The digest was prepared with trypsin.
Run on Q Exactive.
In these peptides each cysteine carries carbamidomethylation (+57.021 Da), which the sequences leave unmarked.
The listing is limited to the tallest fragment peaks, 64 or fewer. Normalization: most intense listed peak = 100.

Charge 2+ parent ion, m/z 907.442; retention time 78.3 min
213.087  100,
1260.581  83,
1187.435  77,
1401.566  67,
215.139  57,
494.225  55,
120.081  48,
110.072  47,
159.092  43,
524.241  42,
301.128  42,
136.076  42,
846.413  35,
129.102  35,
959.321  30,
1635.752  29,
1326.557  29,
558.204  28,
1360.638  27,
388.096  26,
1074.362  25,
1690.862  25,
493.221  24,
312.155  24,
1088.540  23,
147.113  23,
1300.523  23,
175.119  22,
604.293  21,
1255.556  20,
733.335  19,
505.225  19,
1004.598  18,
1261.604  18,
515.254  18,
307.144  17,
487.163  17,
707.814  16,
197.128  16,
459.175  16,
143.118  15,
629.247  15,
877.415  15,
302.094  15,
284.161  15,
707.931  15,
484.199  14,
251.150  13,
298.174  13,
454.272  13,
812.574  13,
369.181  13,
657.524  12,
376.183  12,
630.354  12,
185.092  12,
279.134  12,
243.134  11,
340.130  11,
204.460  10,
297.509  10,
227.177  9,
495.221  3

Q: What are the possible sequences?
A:
#1 ELPDVGDEILEVENDK (very strong, 99%)

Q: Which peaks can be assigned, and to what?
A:
129.10,y1-H2O
147.11,y1
215.14,a2
243.13,b2
376.18,y3
505.23,y4
604.29,y5
733.34,y6
846.41,y7
1088.54,y9
1260.58,y11

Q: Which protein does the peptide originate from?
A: Translation initiation factor 2 isoform X1 (406098, A0A7M7L475), residues 422 to 437.

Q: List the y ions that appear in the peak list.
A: y1, y3, y4, y5, y6, y7, y9 and y11.

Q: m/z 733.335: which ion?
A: The m/z 733.335 peak is y6, meaning the last 6 residues (EVENDK), charge 1+.

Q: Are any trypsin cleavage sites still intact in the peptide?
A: Zero.